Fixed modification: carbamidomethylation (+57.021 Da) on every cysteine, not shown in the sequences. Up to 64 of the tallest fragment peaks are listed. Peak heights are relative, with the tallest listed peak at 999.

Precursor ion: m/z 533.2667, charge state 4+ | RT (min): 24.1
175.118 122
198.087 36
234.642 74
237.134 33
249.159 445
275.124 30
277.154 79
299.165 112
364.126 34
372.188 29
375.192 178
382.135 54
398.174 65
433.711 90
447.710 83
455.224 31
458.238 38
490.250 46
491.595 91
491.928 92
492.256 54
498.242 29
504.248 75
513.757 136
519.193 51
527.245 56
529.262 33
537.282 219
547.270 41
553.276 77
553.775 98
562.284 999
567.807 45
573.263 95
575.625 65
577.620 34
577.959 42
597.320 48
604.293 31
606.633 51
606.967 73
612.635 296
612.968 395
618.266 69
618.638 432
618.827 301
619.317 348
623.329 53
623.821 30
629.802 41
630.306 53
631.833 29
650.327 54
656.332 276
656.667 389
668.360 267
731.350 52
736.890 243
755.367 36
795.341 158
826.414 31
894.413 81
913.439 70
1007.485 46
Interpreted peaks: 175.118 y1 +R, 234.642 y3^2 +HR, 597.320 y4 +E, 299.165 y4^2, 513.757 y9^2, 562.284 y10^2 +P, 375.192 y10^3, 618.827 y11^2 +L, 668.360 y12^2 +V, 736.890 y13^2 +H, 491.595 y13^3, 537.282 y14^3 +H, 575.625 y15^3 +D, 618.638 y16^3 +E, 656.332 y17^3 +I, 277.154 b2 +YI, 795.341 b6, 398.174 b6^2, 894.413 b7 +V, 447.710 b7^2, 1007.485 b8 +L, 504.248 b8^2, 553.276 y10-H2O^2, 553.775 y10-NH3^2, 249.159 a2, 237.134 int. HV, 275.124 int. HH, 364.126 int. EDH-H2O, 382.135 int. EDH, 519.193 int. EDHH, 527.245 int. PGSGID, 491.928 y13^3 isotope, 656.667 y17^3 isotope
Best match: YIEDHHVLPGSGIDEHRR [99%]
Intensity explained: 70%
Bonds covered: 12 of 17
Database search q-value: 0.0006
Observed mass: 2129.038 Da
Cleavage: one end was not made by the enzyme
Order taken from the database: G10-D14, H16-R17

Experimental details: In terms of species, the sample is from Arabidopsis thaliana. The proteins underwent trypsin digestion.